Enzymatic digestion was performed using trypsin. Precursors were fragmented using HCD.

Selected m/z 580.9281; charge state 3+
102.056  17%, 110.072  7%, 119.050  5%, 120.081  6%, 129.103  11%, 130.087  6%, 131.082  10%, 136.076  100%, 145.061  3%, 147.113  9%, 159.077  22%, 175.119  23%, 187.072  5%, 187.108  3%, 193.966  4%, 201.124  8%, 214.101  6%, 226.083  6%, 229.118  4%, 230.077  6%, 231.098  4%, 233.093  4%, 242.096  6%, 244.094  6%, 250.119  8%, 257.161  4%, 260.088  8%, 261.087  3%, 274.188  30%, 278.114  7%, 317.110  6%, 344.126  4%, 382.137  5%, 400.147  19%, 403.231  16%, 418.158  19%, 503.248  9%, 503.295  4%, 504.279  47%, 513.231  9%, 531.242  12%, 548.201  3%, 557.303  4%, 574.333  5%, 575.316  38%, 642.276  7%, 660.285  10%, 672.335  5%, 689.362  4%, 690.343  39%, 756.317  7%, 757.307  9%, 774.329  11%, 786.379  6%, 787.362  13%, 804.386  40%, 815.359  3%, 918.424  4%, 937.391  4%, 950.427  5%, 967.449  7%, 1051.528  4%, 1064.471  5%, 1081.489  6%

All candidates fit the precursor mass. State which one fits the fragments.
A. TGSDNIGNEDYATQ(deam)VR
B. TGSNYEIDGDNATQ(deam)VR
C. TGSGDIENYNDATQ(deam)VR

Answer: C
b and y ion matches: 6 for A, 9 for B and 15 for C.

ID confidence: 0.99
Peak assignments: 175.119 is y1, 274.188 is y2, 403.231 is y3, 504.279 is y4, 575.316 is y5, 690.343 is y6, 804.386 is y7, 967.449 is y8, 1081.489 is y9, 159.077 is b2, 418.158 is b5, 531.242 is b6, 660.285 is b7, 774.329 is b8, 937.391 is b9, 257.161 is y2-NH3, 557.303 is y5-H2O, 672.335 is y6-H2O, 786.379 is y7-H2O, 787.362 is y7-NH3, 950.427 is y8-NH3, 1064.471 is y9-NH3, 400.147 is b5-H2O, 513.231 is b6-H2O, 642.276 is b7-H2O, 756.317 is b8-H2O, 757.307 is b8-NH3, 131.082 is a2, 503.248 is a6, 145.061 is internal-GS, 187.072 is internal-DA, 201.124 is internal-DI-CO, 226.083 is internal-EN-H2O, 229.118 is internal-DI, 230.077 is internal-ND, 231.098 is internal-TQ(deam), 244.094 is internal-EN, 250.119 is internal-NY-CO, 260.088 is internal-SGD, 278.114 is internal-NY, 317.110 is internal-GSGD, 102.056 is Imm-E, 136.076 is Imm-Y